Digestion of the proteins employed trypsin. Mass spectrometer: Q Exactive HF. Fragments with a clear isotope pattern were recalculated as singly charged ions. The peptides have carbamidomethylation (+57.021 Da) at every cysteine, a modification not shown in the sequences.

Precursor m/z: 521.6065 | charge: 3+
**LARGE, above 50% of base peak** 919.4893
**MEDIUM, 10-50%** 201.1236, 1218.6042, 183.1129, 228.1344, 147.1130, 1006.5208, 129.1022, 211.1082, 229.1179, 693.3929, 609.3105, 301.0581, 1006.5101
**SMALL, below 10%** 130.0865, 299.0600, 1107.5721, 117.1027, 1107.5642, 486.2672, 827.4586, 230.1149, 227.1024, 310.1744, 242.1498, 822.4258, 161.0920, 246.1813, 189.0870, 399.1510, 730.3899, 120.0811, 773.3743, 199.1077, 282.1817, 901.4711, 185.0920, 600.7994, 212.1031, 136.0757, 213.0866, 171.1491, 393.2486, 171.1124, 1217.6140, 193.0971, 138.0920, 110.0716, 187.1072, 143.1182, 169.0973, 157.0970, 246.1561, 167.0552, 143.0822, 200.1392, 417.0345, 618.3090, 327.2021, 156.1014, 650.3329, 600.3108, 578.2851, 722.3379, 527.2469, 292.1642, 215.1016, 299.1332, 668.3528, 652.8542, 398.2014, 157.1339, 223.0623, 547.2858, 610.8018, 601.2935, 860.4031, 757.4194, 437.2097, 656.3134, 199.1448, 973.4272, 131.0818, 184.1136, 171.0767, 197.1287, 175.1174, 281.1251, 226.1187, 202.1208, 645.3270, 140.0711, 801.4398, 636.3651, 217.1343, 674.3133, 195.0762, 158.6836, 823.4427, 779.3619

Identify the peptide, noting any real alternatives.
* EVVQTSPEGDKFVK | very high

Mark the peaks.
mz,ion
919.4893,y8
201.1236,a2
1218.6042,y11-NH3
228.1344,int. VQ
147.1130,y1
1006.5208,y9
129.1022,y1-H2O
211.1082,b2-H2O
229.1179,b2
693.3929,y6
609.3105,y11-H2O²⁺
130.0865,y1-NH3
1107.5642,y10
230.1149,int. QT
227.1024,int. PE
310.1744,b3-H2O
822.4258,y7
161.0920,int. TS-CO
246.1813,y2
189.0870,int. TS
399.1510,int. PEGD
120.0811,imm F
199.1077,int. PE-CO
901.4711,y8-H2O
185.0920,int. SP
212.1031,int. QT-H2O
171.1491,int. VV-CO
393.2486,y3
1217.6140,y11-H2O
157.0970,int. SP-CO
200.1392,int. VQ-CO
618.3090,y11²⁺
327.2021,int. VVQ
527.2469,int. PEGDK
199.1448,int. VV
171.0767,int. TS-H2O
197.1287,y3²⁺
636.3651,y5
674.3133,int. PEGDKF

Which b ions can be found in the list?
b2.